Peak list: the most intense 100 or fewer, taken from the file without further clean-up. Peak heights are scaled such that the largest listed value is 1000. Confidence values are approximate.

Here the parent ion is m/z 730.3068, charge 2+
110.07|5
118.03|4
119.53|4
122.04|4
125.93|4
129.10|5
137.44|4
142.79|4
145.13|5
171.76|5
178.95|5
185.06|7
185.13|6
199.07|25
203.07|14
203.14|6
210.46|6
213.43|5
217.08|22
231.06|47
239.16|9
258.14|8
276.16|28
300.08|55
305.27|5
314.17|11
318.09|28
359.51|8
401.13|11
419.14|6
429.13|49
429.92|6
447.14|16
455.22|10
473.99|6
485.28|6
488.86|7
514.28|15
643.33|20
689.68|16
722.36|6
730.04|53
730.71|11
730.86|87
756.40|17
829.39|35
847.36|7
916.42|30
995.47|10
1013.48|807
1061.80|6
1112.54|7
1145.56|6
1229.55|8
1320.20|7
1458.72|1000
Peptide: DDSEPSGEETVER[Label:13C(6)15N(4)]
Confidence: very strong
Other possibilities: -
Modified residues: a heavy SILAC label on R13
Elemental formula: C50[13C]6H88N12[15N]4O29
Calculated mass: 1458.5986 Da
Matched intensity: 46%
Cleavages seen: 9 of 12
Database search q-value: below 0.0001
Organism: Homo sapiens
Order not fixed by the main ion series: G7-E8, T10-V11
Labelled peaks: 185.13 = y1, 199.07 = internal SE-H2O, 203.07 = a2, 217.08 = internal SE, 231.06 = b2, 300.08 = b3-H2O, 314.17 = y2, 318.09 = b3, 419.14 = a4, 429.13 = b4-H2O, 447.14 = b4, 514.28 = y4, 643.33 = y5, 829.39 = y7, 916.42 = y8, 995.47 = y9-H2O, 1013.48 = y9, 1229.55 = y11

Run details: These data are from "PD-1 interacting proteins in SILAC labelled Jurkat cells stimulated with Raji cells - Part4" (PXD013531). Source species: Homo sapiens. Recorded for this sample: strain: Jurkat T cells with heavy-labelled Raji B cells; material: PD-1-OST affinity-purified complexes from cell lysate; extract: Strep-Tactin affinity purification. The enzyme used for digestion was trypsin. Mass spectrometer: Orbitrap Fusion Lumos. Fragment m/z values are singly charged equivalents where a charge could be assigned, and as recorded otherwise.